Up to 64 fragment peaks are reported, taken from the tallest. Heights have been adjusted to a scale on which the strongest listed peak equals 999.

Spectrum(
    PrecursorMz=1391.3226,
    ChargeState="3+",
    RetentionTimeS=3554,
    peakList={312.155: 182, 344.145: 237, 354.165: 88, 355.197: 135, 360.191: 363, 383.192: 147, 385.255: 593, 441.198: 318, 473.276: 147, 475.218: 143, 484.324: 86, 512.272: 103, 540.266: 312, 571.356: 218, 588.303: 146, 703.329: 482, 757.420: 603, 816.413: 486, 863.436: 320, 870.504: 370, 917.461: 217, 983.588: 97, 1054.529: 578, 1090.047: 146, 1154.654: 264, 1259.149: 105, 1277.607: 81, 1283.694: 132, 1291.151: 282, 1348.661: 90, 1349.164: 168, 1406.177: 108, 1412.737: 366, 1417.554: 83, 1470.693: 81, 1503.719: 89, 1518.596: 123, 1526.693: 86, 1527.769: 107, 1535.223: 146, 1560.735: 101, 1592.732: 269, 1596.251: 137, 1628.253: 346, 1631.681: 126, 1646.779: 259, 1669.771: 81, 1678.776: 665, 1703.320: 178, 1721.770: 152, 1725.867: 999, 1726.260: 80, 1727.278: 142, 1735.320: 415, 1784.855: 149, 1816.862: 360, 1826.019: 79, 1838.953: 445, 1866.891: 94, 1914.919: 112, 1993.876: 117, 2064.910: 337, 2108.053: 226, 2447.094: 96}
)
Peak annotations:
y3	385.255
y4	484.324
y5	571.356
y7	757.420
y8	870.504
y9	983.588
y11	1154.654
y12	1283.694
y13	1412.737
y14	1527.769
y16	1725.867
y16²⁺	863.436
y17	1838.953
y20	2108.053
y20²⁺	1054.529
y21²⁺	1090.047
y24²⁺	1291.151
y25²⁺	1348.661
y26²⁺	1406.177
y27²⁺	1470.693
y28²⁺	1535.223
y29²⁺	1592.732
y30²⁺	1628.253
y31²⁺	1678.776
y32²⁺	1735.320
y33²⁺	1816.862
y35²⁺	1914.919
b3	344.145
b4	441.198
b5	540.266
b6	703.329
b7	816.413
b8	917.461
b17	1993.876
b18	2064.910
b22	2447.094
y24-CH4SO²⁺	1259.149
y28-NH3²⁺	1526.693
y29-CH4SO²⁺	1560.735
y30-CH4SO²⁺	1596.251
y31-CH4SO²⁺	1646.779
y31-H2O²⁺	1669.771
y32-CH4SO²⁺	1703.320
y33-CH4SO²⁺	1784.855
a5	512.272
internal DPV	312.155
internal PVY	360.191
internal PGDI	383.192
internal PVYL	473.276
internal DPVY	475.218
y25²⁺ 13C	1349.164
Proposed sequence: DLDPVYLTADEEDDM(+15.99)RVAPGDIPTDEEGNIIGESVPIR
P(correct): 99%
Monoisotopic mass: 4170.9427 Da
Matched intensity: 90%
Source protein: DNA-directed RNA polymerase subunit beta (rpoB, P77965)
Species: Synechocystis sp.
Neutral mass: 4170.946 Da
Order not fixed by the main ion series: D1-D3, M15-V17, P19-D21, P23-T24, G28-N29, G32-E33, P36-R38

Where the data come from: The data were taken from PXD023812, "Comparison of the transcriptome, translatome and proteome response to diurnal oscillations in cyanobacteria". Sample origin: Synechocystis sp. PCC 6803 substr. GT-I. The sample: strain: PCC 6803 substrain GT-I; material: cells; medium: BG-11; setting: turbidostat photobioreactor, artificial day-night light regime, 7% CO2. Protein cleavage by trypsin. Fragmentation was carried out by HCD, with Q Exactive HF as the instrument.